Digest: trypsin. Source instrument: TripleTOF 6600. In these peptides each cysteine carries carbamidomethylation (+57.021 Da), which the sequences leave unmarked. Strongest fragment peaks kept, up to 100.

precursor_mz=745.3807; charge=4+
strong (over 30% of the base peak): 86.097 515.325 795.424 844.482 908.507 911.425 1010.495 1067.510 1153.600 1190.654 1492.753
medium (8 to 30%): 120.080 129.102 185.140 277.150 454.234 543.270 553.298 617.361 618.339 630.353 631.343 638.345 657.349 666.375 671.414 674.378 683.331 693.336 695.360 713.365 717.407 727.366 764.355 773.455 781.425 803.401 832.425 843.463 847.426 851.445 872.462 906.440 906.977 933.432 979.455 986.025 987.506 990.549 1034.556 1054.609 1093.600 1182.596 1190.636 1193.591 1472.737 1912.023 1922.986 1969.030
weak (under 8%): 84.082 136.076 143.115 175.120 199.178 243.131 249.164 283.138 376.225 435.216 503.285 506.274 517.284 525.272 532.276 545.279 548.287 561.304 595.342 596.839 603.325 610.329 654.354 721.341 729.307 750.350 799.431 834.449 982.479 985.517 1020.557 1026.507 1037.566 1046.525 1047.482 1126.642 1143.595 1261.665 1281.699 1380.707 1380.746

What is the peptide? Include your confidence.
TDAGKGYAFVGPAFTDVKYFGDGVGIAVR [99%]

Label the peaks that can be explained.
84.08 (immonium K-NH3); 86.10 (immonium L/I); 120.08 (immonium F); 136.08 (immonium Y); 175.12 (y1); 515.33 (y5); 671.41 (y7); 683.33 (b14-NH3++); 764.36 (b8); 843.46 (y9); 872.46 (y16++); 911.43 (b9); 990.55 (y10); 1010.50 (b10); 1034.56 (y20++); 1067.51 (b11); 1143.60 (y22++); 1153.60 (y11); 1281.70 (y12); 1380.75 (y13); 1912.02 (y18); 1969.03 (y19)